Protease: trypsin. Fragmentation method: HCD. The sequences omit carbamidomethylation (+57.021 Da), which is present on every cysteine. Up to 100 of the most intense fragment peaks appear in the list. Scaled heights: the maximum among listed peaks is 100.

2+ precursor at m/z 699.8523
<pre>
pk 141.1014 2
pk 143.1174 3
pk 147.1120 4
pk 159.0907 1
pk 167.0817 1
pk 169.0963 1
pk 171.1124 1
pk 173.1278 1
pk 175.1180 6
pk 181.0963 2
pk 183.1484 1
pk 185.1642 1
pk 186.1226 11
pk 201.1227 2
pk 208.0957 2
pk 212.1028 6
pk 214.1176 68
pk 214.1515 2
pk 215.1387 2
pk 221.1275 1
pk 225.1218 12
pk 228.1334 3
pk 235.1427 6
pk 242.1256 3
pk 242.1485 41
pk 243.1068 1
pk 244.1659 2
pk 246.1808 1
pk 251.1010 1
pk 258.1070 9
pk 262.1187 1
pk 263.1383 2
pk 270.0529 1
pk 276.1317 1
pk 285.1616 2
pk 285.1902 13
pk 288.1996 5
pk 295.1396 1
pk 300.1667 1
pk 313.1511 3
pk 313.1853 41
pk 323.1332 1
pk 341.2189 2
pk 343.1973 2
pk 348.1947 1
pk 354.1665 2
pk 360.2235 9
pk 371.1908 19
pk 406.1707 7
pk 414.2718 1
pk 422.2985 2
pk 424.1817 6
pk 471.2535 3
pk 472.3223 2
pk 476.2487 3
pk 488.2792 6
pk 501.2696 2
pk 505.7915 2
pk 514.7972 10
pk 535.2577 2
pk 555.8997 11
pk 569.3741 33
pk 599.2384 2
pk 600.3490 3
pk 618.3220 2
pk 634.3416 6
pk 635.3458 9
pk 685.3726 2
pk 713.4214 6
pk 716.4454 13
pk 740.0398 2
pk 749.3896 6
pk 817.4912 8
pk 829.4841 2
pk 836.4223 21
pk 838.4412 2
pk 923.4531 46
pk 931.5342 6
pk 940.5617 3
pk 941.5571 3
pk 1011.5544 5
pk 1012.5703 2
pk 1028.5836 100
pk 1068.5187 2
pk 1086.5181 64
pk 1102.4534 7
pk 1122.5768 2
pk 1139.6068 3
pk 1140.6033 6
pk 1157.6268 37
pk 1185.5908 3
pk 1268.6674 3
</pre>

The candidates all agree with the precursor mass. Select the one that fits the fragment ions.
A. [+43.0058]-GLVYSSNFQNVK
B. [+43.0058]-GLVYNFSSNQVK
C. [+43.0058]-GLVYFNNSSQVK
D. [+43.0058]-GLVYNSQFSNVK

Which one? A, [+43.0058]-GLVYSSNFQNVK. Number of matched b and y ions: 13 for A, 9 for B, 8 for C and 9 for D.

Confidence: almost certain
Peaks accounted for: y1 +K (147.1120), y2 +V (246.1808), y3 +N (360.2235), y4 +Q (488.2792), y5 +F (635.3458), y6 +N (749.3896), y7 +S (836.4223), y8 +S (923.4531), y9 +Y (1086.5181), y10 +V (1185.5908), b2 +[+43.0058]-GL (214.1176), b3 +V (313.1853), b4 +Y (476.2487), y3-NH3 (343.1973), y4-NH3 (471.2535), y5-NH3 (618.3220), a2 (186.1226), a3 (285.1902), internal-VY-CO (235.1427), internal-QN (243.1068), internal-YS (251.1010), internal-NF (262.1187), internal-VY (263.1383), internal-FQ (276.1317)